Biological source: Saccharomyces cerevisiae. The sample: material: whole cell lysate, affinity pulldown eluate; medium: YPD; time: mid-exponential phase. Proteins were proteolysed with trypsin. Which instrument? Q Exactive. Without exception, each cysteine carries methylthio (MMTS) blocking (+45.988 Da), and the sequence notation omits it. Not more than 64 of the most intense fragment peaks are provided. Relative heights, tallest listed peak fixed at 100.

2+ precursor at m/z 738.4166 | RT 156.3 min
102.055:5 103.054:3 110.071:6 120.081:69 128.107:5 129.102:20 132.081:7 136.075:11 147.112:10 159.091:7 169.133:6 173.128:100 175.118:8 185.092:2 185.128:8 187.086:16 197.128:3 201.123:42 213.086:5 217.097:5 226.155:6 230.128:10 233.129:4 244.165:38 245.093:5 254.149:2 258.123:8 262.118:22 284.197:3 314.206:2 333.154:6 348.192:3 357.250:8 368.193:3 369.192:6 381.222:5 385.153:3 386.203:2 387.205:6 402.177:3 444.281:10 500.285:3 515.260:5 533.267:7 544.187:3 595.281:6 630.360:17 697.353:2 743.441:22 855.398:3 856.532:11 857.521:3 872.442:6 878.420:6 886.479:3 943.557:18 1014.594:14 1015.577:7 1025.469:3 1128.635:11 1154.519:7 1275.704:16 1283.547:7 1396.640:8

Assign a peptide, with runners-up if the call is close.
TVFNASIIWSLPK, 0.99

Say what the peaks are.
a2 at 173.128; Imm-F at 120.081; b2 at 201.123; y2 at 244.165; internal-FN at 262.118; y6 at 743.441; y1-H2O at 129.102; y8 at 943.557; y5 at 630.360; y11 at 1275.704; y9 at 1014.594; y10 at 1128.635; y7 at 856.532; y1 at 147.112; y4 at 444.281; y3 at 357.250; b5 at 533.267; Imm-W at 159.091; internal-FNA at 333.154; y2-H2O at 226.155; internal-IWS-H2O at 369.192; internal-IWS at 387.205; b5-H2O at 515.260; internal-SIIW at 500.285; b3 at 348.192; internal-NASI at 386.203; internal-SII at 314.206

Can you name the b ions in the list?
b2, b3 and b5.

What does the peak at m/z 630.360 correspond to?
The identity of the m/z 630.360 peak is y5: the last 5 residues (WSLPK), charge 1+.

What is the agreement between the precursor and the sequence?
Computed m/z 738.4165, giving +0.2 ppm error.